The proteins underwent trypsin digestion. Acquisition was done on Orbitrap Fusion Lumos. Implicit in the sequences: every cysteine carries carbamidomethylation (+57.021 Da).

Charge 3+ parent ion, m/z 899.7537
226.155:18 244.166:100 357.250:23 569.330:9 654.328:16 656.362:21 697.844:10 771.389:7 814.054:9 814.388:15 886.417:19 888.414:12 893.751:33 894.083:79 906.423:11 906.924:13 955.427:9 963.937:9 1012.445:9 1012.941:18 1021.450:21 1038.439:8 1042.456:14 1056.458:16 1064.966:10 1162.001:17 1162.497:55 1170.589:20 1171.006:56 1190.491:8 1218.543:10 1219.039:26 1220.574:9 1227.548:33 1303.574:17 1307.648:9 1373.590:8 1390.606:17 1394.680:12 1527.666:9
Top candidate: unidentified
Neutral mass: 2696.239 Da